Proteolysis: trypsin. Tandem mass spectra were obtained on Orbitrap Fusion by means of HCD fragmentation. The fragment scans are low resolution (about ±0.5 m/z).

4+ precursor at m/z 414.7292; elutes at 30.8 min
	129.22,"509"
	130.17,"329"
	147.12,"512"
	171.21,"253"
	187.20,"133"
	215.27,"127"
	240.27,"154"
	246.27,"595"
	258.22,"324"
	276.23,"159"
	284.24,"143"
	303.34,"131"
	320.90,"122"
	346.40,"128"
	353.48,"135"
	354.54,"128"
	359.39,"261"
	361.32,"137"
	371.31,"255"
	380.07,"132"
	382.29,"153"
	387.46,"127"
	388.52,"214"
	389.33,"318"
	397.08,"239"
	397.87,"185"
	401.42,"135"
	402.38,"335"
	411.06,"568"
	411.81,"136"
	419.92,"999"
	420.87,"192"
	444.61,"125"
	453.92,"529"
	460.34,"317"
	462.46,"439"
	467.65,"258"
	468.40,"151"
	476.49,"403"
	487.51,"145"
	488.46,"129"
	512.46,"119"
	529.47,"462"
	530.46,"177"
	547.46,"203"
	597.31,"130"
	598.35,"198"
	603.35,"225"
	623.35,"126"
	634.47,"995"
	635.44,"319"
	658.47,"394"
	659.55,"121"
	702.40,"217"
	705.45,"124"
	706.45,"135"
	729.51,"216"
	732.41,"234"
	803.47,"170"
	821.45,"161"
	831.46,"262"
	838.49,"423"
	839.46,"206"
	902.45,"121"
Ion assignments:
  129.22 y1-18
  147.12 y1
  246.27 y2
  353.48 y7^2+
  359.39 y3
  361.32 b3-18
  419.92 b7^2+
  460.34 y4
  476.49 b8^2+
  547.46 y5
  623.35 b5
  634.47 y6
  635.44 y6 isotope
  705.45 y7
  838.49 b7
  839.46 b7 isotope
Leading candidate: LKHEDTNLASSTIVK
Confidence: very high
Modifications: none | Chemical formula: C71H122N20O25 | Calculated monoisotopic mass: 1654.8890 Da | Error: -0.8 ppm | Intensity explained: 38% | Cleavages seen: 9 of 14 | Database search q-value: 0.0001 | Observed mass: 1654.888 Da